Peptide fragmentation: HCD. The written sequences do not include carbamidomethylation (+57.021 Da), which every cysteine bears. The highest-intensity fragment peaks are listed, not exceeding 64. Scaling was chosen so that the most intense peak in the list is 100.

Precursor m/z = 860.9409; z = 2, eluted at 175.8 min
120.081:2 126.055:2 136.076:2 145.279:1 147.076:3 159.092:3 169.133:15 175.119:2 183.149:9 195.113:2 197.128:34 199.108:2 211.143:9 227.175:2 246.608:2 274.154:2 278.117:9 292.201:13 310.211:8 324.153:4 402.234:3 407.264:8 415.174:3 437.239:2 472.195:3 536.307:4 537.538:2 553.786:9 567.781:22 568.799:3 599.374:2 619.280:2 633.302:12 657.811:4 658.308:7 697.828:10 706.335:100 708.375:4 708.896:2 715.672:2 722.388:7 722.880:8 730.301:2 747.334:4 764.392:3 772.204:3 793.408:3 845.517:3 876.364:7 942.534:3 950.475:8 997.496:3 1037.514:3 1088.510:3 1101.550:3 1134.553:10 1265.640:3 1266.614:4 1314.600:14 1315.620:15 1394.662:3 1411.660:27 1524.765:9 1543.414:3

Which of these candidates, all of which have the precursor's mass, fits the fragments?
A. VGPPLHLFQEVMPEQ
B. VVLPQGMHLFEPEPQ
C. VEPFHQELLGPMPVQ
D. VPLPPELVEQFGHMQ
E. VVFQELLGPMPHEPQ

D, sequence VPLPPELVEQFGHMQ.

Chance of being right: 0.99
Ion assignments: 147.076 is y1, 278.117 is y2, 415.174 is y3, 472.195 is y4, 747.334 is y6, 876.364 is y7, 1088.510 is y9, 1314.600 is y11, 657.811 is y11++, 1411.660 is y12, 706.335 is y12++, 1524.765 is y13, 197.128 is b2, 310.211 is b3, 407.264 is b4, 845.517 is b8, 722.388 is b13++, 730.301 is y6-NH3, 697.828 is y12-NH3++, 292.201 is b3-H2O, 169.133 is a2, 183.149 is int. PL-CO, 195.113 is int. PP, 211.143 is int. PL, 324.153 is int. PPE, 437.239 is int. LPPE, 536.307 is int. PPELV, 120.081 is imm F, 658.308 is y11++ 13C